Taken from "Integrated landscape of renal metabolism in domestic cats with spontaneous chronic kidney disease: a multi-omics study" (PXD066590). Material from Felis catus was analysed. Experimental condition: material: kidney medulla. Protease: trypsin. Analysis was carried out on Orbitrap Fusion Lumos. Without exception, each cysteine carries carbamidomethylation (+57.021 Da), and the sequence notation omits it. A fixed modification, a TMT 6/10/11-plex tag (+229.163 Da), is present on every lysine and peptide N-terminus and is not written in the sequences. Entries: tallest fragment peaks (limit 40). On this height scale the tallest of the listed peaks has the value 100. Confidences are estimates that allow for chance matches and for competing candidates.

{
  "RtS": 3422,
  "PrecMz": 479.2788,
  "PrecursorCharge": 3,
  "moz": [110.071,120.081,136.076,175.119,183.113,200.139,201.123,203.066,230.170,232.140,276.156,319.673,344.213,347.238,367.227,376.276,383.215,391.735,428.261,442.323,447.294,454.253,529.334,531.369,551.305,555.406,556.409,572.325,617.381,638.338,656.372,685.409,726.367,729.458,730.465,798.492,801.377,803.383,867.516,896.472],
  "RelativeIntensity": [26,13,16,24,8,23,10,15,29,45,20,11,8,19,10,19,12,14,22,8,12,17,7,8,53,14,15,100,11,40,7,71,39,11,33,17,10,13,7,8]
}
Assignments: y(1) (175.12), y(3) (383.22), y(4) (454.25), y(5) (551.31), y(5)++ (276.16), y(6) (638.34), y(6)++ (319.67), b(1) (344.21), b(3) (572.33), b(4) (685.41), b(5) (798.49), b(6)-H2O (867.52), int LS-H2O (183.11), int LS (201.12), immonium H (110.07), whole tag (230.17)
First choice: NLDLLSPAAHR
Chance of being right: 99%
Lower-ranked matches: none found
Modified residues: only the fixed ones | Calculated monoisotopic mass: 1434.8146 Da | Intensity explained: 54% | Source protein: Prominin 2 (PROM2, A0ABI7XZV1) | Location: 597-607 | Taxon: Felis catus